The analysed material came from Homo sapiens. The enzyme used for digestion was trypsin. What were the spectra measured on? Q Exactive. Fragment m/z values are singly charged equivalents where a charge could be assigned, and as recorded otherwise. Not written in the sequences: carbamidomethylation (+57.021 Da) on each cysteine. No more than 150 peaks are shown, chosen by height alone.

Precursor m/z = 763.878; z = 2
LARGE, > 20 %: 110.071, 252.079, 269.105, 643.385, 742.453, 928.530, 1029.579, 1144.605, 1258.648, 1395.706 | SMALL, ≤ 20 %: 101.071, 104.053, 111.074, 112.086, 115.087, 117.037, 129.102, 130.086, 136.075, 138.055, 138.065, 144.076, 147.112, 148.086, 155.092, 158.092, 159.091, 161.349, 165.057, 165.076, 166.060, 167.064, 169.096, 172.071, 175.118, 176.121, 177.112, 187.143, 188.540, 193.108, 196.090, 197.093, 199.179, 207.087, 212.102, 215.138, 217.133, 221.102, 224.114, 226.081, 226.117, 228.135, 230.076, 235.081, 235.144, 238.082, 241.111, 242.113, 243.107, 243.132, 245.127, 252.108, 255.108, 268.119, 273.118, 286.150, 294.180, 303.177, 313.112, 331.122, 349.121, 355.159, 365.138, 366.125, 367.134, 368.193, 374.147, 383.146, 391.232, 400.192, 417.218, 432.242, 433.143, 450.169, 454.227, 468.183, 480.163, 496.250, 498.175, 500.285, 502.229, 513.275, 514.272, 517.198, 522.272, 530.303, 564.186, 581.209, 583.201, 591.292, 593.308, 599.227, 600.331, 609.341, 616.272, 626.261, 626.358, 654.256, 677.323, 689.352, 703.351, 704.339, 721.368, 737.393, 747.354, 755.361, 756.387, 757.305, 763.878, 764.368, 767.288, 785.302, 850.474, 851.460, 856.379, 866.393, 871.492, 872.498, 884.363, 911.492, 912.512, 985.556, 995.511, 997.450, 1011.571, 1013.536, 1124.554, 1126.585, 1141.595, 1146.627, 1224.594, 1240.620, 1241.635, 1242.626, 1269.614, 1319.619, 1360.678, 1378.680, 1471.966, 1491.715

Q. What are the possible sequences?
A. MHNDTWVLLNQR
Probability correct: 99%
Could also be: n/a

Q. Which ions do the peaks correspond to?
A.
y1: 175.12
y2: 303.18
y3: 417.22
y4: 530.30
y5: 643.39
y6: 742.45
y7: 928.53
y8: 1029.58
y9: 1144.61
y10: 1258.65
y11: 1395.71
b2: 269.11
b3: 383.15
b4: 498.18
b5: 599.23
b6: 785.30
b7: 884.36
b8: 997.45
y1-NH3: 158.09
y2-NH3: 286.15
y3-NH3: 400.19
y4-NH3: 513.28
y5-NH3: 626.36
y8-H2O: 1011.57
y9-H2O: 1126.59
y10-NH3: 1241.64
y11-NH3: 1378.68
y11-H2O++: 689.35
b3-H2O: 365.14
b3-NH3: 366.13
b4-H2O: 480.16
b5-H2O: 581.21
b6-H2O: 767.29
a2: 241.11
a6: 757.31
parent-NH3++: 755.36
parent++: 763.88
internal HN-CO: 224.11
internal LN: 228.14
internal ND: 230.08
internal NQ: 243.11
internal HN: 252.11
internal NDT-H2O: 313.11
internal NDT: 331.12
internal HND: 367.13
internal HNDT: 468.18
internal TWVL: 500.29
internal DTWV: 502.23
internal NDTW: 517.20
imm Q: 101.07
imm M: 104.05
imm H: 110.07
imm R-NH3: 112.09
imm W: 159.09
imm H M+1: 111.07
y1 M+1: 176.12
a2 M+1: 242.11

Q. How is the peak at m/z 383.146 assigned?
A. Ion: b3. m/z: 383.146. Corresponds to the first 3 residues (MHN), charge 1+.

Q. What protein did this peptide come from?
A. DNA dC->dU-editing enzyme APOBEC-3G (APOBEC3G, Q9HC16), residues 227 to 238.

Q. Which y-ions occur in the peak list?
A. y1, y2, y3, y4, y5, y6, y7, y8, y9, y10 and y11.

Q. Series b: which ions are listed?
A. b2, b3, b4, b5, b6, b7 and b8.